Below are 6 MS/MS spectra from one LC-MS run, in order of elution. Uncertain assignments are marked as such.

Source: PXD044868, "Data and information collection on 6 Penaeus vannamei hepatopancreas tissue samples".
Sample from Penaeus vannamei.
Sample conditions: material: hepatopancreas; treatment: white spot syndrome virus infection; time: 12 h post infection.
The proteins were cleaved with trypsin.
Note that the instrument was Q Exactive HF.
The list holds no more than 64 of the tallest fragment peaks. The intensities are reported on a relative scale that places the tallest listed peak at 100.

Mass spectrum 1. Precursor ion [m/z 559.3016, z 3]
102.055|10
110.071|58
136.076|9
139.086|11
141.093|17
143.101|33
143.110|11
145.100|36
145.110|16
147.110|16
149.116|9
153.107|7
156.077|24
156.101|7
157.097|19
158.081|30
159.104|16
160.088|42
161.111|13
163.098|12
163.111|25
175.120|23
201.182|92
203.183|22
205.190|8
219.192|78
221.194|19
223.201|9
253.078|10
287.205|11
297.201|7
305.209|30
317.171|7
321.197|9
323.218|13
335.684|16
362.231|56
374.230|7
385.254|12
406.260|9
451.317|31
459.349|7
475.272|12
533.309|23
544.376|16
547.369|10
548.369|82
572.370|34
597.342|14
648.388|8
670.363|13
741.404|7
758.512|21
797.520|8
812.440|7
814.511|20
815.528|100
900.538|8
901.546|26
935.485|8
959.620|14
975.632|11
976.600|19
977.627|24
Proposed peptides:
1. [+304.2054]-TIESEAAHGTVTR | 45%
2. [+304.2054]-TLESEAAHGTVTR | 45%
Labelled peaks for the leading candidate: 102.06 = Imm-E | 110.07 = Imm-H | 175.12 = y1 | 335.68 = y6^2+ | 406.26 = b1 | 533.31 = y5 | 648.39 = b3 | 670.36 = y6 | 741.40 = y7 | 812.44 = y8 | 935.49 = b6

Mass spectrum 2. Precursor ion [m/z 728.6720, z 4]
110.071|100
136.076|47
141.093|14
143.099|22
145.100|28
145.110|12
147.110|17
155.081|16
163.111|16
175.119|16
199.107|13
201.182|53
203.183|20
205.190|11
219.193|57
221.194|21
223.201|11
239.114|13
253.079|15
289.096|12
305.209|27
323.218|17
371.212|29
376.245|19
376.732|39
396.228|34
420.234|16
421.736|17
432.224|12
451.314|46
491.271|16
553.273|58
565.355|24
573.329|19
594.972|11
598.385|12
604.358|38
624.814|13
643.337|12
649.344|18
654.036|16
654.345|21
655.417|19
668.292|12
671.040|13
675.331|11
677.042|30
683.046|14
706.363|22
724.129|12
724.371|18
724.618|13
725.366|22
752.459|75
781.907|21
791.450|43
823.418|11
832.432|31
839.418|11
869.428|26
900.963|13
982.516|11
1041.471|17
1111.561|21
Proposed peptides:
1. [+304.2054]-GLEHTGGTLDK[+304.2054]LESIPGFK[+304.2054] | 99%
Species: Penaeus vannamei
Labelled peaks: 110.07 = Imm-H | 371.21 = b4^2+ | 376.73 = y4^2+ | 421.74 = b5^2+ | 451.31 = y1 | 573.33 = b11^3+ | 598.39 = y2 | 604.36 = b3 | 643.34 = b10^2+ | 654.04 = b13^3+ | 683.05 = b14^3+ | 752.46 = y4

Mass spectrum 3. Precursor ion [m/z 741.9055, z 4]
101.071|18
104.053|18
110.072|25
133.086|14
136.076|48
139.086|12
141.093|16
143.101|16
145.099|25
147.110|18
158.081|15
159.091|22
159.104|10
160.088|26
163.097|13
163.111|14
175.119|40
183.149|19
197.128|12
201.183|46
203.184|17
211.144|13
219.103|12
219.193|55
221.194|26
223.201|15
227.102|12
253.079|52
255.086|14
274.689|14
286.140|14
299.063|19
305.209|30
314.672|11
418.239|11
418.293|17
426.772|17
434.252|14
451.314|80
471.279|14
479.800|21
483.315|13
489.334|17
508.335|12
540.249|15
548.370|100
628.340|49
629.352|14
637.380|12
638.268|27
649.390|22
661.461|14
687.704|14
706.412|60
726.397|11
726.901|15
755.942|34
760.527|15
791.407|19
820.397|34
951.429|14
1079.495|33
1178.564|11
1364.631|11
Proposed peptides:
1. [+304.2054]-K[+304.2054]DLFANNVLSGGTTM[+15.9949]YPGIADR | 90%
Labelled peaks: 104.05 = Imm-M | 136.08 = Imm-Y | 175.12 = y1 | 314.67 = y6^2+ | 426.77 = b2^2+ | 483.32 = b3^2+ | 628.34 = y6 | 649.39 = b6^2+ | 706.41 = b7^2+ | 755.94 = b8^2+ | 791.41 = y7
Likely interfering peptide: [+304.2054]-EAAEDMQIGDVVIPK[+304.2054], charge 3, m/z 741.74; its peaks: 451.31 = y1 | 548.37 = y2 | 760.53 = y4 | 820.40 = b5 | 1079.50 = b7 | 1364.63 = b10

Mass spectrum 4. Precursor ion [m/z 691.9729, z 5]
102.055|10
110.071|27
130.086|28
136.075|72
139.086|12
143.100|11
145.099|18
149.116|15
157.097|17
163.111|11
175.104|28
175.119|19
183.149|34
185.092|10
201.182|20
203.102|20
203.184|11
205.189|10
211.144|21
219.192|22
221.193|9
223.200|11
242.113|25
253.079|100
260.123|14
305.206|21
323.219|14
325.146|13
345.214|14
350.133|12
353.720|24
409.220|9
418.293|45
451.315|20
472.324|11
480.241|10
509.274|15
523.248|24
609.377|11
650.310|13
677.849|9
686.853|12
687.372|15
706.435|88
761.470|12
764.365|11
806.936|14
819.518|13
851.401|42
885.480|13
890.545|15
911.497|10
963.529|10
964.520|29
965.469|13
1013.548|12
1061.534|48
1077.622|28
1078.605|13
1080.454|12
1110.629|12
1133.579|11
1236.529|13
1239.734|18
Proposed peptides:
1. [+304.2054]-TTGIVLDSGDGVSHTVPIYEGYALPHAILR | 90%
Labelled peaks: 102.06 = Imm-E | 110.07 = Imm-H | 136.08 = Imm-Y | 175.12 = y1 | 345.21 = y6-17^2+ | 350.13 = int. YEG | 353.72 = y6^2+ | 472.32 = y4 | 609.38 = y5 | 706.44 = y6 | 806.94 = y14^2+ | 819.52 = y7 | 890.55 = y8 | 1110.63 = y10

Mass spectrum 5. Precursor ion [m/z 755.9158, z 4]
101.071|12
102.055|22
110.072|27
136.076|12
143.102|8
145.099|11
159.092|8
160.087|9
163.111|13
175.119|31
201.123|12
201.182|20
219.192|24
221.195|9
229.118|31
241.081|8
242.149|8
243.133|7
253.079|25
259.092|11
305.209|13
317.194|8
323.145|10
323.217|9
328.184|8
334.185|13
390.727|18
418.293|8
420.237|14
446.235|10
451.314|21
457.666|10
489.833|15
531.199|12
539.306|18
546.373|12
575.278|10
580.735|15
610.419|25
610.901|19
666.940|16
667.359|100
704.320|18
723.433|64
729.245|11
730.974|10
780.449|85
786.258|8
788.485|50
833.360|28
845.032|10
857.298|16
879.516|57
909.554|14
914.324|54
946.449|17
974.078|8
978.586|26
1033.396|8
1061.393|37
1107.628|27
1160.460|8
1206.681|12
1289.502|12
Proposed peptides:
1. [+304.2054]-K[+304.2054]LQLQIQDLEEQLEEEEAAR | 99%
Species: Penaeus vannamei
Labelled peaks: 101.07 = Imm-Q | 102.06 = Imm-E | 175.12 = y1 | 317.19 = y3 | 446.24 = y4 | 489.83 = b3^2+ | 546.37 = b4^2+ | 575.28 = y5 | 666.94 = b6^2+ | 704.32 = y6 | 730.97 = b7^2+ | 788.49 = b8^2+ | 833.36 = y7 | 845.03 = b9^2+ | 909.55 = b10^2+ | 946.45 = y8 | 974.08 = b11^2+

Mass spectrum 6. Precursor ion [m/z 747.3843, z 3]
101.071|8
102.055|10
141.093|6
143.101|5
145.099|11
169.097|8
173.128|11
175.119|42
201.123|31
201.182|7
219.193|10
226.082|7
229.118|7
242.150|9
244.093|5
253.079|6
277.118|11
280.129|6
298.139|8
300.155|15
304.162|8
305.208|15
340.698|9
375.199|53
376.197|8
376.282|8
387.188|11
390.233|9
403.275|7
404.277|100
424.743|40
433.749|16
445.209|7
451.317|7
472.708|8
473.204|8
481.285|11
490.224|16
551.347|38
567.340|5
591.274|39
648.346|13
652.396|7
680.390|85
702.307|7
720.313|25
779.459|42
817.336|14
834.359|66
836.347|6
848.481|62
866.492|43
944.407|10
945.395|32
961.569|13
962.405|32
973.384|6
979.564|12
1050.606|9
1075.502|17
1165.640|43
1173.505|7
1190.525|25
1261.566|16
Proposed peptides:
1. [+304.2054]-VFEVSLADLQNETDAER | 99%
Species: Penaeus vannamei
Labelled peaks: 101.07 = Imm-Q | 102.06 = Imm-E | 173.13 = int. SL-28 | 175.12 = y1 | 201.12 = int. SL | 226.08 = int. NE-18 | 229.12 = int. EV | 242.15 = int. LQ | 244.09 = int. NE | 277.12 = int. FE | 300.16 = int. LAD | 304.16 = y2 | 375.20 = y3 | 376.28 = a1 | 387.19 = int. SLAD | 404.28 = b1 | 472.71 = y8-18^2+ | 473.20 = y4-17 | 490.22 = y4 | 551.35 = b2 | 591.27 = y5 | 652.40 = a3 | 680.39 = b3 | 702.31 = y6-18 | 720.31 = y6 | 779.46 = b4 | 817.34 = y7-17 | 834.36 = y7 | 848.48 = b5-18 | 866.49 = b5 | 944.41 = y8-18 | 945.40 = y8-17 | 961.57 = b6-18 | 962.41 = y8 | 979.56 = b6 | 1050.61 = b7 | 1075.50 = y9 | 1165.64 = b8 | 1173.51 = y10-17 | 1190.53 = y10 | 1261.57 = y11